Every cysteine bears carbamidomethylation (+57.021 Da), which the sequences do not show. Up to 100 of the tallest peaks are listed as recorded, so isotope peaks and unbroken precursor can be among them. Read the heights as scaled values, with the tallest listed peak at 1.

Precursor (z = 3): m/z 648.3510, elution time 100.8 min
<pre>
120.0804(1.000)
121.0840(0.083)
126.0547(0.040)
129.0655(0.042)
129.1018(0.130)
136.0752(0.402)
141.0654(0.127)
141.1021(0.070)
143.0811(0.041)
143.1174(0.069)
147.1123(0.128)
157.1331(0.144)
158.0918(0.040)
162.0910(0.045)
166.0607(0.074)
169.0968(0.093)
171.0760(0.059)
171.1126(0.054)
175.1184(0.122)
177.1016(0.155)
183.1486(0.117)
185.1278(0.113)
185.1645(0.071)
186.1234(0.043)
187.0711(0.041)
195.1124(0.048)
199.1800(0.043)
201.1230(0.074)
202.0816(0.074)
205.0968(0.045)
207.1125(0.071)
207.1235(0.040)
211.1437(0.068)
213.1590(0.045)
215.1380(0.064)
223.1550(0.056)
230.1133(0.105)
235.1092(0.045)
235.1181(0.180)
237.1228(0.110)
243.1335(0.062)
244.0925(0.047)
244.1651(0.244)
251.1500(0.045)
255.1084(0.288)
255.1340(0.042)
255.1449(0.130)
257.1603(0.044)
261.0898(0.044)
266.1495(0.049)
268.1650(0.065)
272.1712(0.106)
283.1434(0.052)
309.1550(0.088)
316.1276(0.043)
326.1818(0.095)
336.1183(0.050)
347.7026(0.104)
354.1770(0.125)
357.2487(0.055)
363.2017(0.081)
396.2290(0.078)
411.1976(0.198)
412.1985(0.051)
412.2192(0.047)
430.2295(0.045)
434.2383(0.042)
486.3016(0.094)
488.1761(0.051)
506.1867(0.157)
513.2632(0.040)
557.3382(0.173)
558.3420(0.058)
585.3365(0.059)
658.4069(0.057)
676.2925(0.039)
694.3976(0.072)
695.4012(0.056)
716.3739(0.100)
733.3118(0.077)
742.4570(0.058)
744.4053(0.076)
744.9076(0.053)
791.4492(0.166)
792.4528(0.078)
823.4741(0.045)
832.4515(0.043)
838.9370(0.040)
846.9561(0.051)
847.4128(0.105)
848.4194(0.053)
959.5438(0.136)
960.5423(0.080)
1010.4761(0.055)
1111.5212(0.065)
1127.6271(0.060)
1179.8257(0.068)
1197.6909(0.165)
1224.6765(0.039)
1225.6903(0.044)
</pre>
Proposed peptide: [Delta:H(2)C(2)]-GSYGDLGGPIITTQVTIPK, probability 0.35
Precursor neutral mass: 1942.031 Da
Marked peaks:
129.1018,y1-H2O
136.0752,imm Y
143.0811,a2
147.1123,y1
171.0760,b2
244.1651,y2
316.1276,b3-H2O
357.2487,y3
488.1761,b5-H2O
506.1867,b5
676.2925,b7
733.3118,b8

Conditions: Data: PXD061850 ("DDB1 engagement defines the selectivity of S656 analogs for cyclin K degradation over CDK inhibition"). The analysed material came from Homo sapiens. Sample conditions: strain: OCI-AML5; material: cells. The digest was prepared with trypsin. Instrument = Q Exactive HF; fragmentation = HCD.